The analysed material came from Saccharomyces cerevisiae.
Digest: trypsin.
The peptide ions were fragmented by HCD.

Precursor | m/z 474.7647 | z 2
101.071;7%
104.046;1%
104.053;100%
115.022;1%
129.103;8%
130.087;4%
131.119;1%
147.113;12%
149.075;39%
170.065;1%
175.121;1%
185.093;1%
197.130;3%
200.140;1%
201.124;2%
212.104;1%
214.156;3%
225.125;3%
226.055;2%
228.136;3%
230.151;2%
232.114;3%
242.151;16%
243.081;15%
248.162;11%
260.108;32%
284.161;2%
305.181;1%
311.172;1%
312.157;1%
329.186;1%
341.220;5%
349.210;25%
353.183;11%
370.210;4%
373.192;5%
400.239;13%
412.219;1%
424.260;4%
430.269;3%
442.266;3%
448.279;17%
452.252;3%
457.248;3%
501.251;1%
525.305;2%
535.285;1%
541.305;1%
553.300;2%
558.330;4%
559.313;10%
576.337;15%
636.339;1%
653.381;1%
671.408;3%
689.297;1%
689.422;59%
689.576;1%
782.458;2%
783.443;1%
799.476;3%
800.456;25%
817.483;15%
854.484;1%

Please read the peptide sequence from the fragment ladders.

The precursor ion at m/z 474.7647 carries charge 2+, so its neutral mass is 947.515 Da.

y series, reading in from the C-terminus, initial value water plus a proton (19.018):
y1 147.113: +128.095 = K
y2 248.162: +101.049 = T
y3 349.210: +101.048 = T
y4 448.279: +99.069 = V
y5 576.337: +128.058 = Q
y6 689.422: +113.085 = L/I
y7 817.483: +128.061 = Q
End of the y ladder to MH+: 131.04 = M

b ladder, starting at 1.007 for a proton, read from the N-terminus:
b2 260.108: +259.101 = maybe C + R, or M + Q; order not shown
b3 373.192: +113.084 = L/I
b4 501.251: +128.059 = Q

The assignment is MQLQVTTK, and calculation gives its mass as 947.511 Da. Telling L from I takes more than these masses.

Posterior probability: 99%
Annotated peaks: {"imm Q": 101.071, "imm M": 104.053, "y1-H2O": 129.103, "y1-NH3": 130.087, "y1": 147.113, "int. QV-CO": 200.140, "int. VT": 201.124, "int. QL-CO": 214.156, "int. QV": 228.136, "y2-H2O": 230.151, "a2": 232.114, "int. QL": 242.151, "b2-NH3": 243.081, "y2": 248.162, "b2": 260.108, "int. QVT-H2O": 311.172, "int. QVT": 329.186, "int. LQV": 341.220, "y3": 349.210, "int. QLQ": 370.210, "b3": 373.192, "y7-H2O^2": 400.239, "y4-H2O": 430.269, "int. LQVT": 442.266, "y4": 448.279, "b4": 501.251, "y5-H2O": 558.330, "y5-NH3": 559.313, "y5": 576.337, "y6-H2O": 671.408, "y6": 689.422, "y7-H2O": 799.476, "y7-NH3": 800.456, "y7": 817.483}